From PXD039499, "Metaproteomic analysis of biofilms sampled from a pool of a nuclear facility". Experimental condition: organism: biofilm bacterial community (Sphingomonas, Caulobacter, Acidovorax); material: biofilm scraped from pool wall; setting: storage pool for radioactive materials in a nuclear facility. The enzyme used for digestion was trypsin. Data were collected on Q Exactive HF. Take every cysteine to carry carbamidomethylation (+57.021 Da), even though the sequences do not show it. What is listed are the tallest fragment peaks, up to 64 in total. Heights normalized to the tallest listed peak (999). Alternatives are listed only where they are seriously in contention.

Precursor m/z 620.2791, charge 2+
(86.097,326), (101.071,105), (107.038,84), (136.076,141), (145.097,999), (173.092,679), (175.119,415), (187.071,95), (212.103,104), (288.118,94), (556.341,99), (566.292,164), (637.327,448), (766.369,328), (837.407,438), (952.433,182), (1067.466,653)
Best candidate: TADDAEAYLDR, probability 0.99
Mods: none | Molecular formula: C51H78N14O22 | Theoretical neutral mass: 1238.5415 Da | Matched intensity: 93% | Bonds covered: 7 of 10 | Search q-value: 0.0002 | Stretches of unproven order: T1-A2, Y8-D10
Fragment assignments: [(175.119, "y1"), (566.292, "y4"), (637.327, "y5"), (766.369, "y6"), (837.407, "y7"), (952.433, "y8"), (1067.466, "y9"), (173.092, "b2"), (288.118, "b3"), (145.097, "a2"), (187.071, "internal AD"), (86.097, "L/I immonium"), (136.076, "Y immonium")]